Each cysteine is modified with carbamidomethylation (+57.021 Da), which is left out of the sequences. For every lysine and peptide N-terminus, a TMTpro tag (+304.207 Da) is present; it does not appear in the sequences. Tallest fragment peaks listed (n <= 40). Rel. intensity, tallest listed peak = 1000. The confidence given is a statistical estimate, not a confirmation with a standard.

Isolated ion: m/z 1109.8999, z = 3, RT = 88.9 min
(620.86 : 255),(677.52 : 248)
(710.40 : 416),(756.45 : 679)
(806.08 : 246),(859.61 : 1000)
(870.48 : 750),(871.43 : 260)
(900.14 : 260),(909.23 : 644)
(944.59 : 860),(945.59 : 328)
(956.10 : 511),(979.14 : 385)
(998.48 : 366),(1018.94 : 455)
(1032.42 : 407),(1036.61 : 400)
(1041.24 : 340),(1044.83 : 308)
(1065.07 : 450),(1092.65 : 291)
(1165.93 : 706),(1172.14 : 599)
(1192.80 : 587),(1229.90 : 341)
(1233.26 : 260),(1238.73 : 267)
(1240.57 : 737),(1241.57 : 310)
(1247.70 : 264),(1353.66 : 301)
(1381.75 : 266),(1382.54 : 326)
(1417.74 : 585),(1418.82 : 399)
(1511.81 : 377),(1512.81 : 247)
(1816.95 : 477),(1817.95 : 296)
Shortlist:
- LGELNIGMDGLGNEVSALNQQCN(+0.98)GSK [very likely]
Modifications: deamidation on N23 | Calculated monoisotopic mass: 3326.6732 Da | Intensity explained: 80% | Source protein: WD repeat-containing protein 47 (WDR47, O94967) | Residues: 483-508 | Species: Homo sapiens | Order taken from the database: L1-I6, G7-D9, G10-L11, G12-E14, S16-A17, N19-Q20, N23-K26
Fragment assignments: y8++ at 620.86, y9++ at 677.52, y4 at 710.40, y11++ at 756.45, y12++ at 806.08, b14++ at 859.61, y5 at 870.48, y5 iso1 at 871.43, b15-H2O++ at 900.14, b15++ at 909.23, b6 at 944.59, b6 iso1 at 945.59, y15++ at 956.10, b17-H2O++ at 979.14, y6 at 998.48, y17++ at 1041.24, b18++ at 1044.83, b19-H2O++ at 1092.65, b20++ at 1165.93, y20++ at 1192.80, b21++ at 1229.90, y8 at 1240.57, y8 iso1 at 1241.57, b9 at 1247.70, y9 at 1353.66, b11 at 1417.74, b11 iso1 at 1418.82, y11 at 1511.81, y11 iso1 at 1512.81, b15 at 1816.95, b15 iso1 at 1817.95

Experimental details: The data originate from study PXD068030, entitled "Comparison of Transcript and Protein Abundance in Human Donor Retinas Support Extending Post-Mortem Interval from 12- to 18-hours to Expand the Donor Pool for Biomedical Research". Organism: Homo sapiens. Conditions of this sample: material: retina (macular punch inferior to fovea); mixed in multiplex: post-mortem interval 12 h and 18 h, 7 donors; fraction: high pH fraction 27% acetonitrile. Protease used: trypsin. Instrument = Orbitrap Eclipse; fragmentation = CID. The fragment scans are low resolution (about ±0.5 m/z).